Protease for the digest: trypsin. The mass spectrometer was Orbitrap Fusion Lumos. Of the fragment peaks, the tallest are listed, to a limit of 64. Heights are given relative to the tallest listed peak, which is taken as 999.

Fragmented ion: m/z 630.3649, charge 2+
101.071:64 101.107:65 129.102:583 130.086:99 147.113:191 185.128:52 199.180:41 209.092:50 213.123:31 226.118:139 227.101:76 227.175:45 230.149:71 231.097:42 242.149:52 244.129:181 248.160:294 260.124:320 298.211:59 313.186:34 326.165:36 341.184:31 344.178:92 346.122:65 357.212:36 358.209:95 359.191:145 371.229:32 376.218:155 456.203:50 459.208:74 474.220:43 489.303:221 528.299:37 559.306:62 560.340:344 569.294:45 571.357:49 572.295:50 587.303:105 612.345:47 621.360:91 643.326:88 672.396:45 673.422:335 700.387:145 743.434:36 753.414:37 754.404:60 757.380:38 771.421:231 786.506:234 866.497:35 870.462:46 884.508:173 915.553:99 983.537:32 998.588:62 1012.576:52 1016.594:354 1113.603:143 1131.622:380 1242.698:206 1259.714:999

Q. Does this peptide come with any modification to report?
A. No modifications to list.

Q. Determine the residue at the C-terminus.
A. It is lysine (K).

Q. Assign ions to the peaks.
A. 101.071 is Imm-Q, 101.107 is a1, 129.102 is y1-H2O, 130.086 is y1-NH3, 147.113 is y1, 185.128 is int. LA, 199.180 is int. LL-CO, 226.118 is b2-H2O, 227.101 is b2-NH3, 227.175 is int. LL, 230.149 is y2-H2O, 231.097 is int. TE, 242.149 is int. LQ, 244.129 is b2, 248.160 is y2, 298.211 is int. LLA, 313.186 is int. ALQ, 344.178 is int. TEL, 346.122 is int. DTE, 358.209 is y3-H2O, 359.191 is y3-NH3, 376.218 is y3, 459.208 is int. DTEL, 474.220 is b4, 489.303 is y4, 559.306 is a5, 560.340 is y5, 569.294 is b5-H2O, 587.303 is b5, 621.360 is prec-H2O²⁺, 672.396 is a6, 673.422 is y6, 700.387 is b6, 753.414 is b7-H2O, 754.404 is b7-NH3, 771.421 is b7, 786.506 is y7, 866.497 is b8-H2O, 884.508 is b8, 915.553 is y8, 998.588 is y9-H2O, 1016.594 is y9, 1113.603 is b10, 1131.622 is y10, 1259.714 is prec

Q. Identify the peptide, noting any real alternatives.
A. KDTELLALQTK (prob. 99%)

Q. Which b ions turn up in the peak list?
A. b2, b4, b5, b6, b7, b8 and b10.

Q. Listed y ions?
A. y1, y2, y3, y4, y5, y6, y7, y8, y9 and y10.

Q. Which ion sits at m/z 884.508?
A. The ion b8 gives the peak at m/z 884.508; it corresponds to the first 8 residues (KDTELLAL), charge 1+.

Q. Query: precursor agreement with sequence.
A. m/z (calc) = 630.3639; error = +1.6 ppm.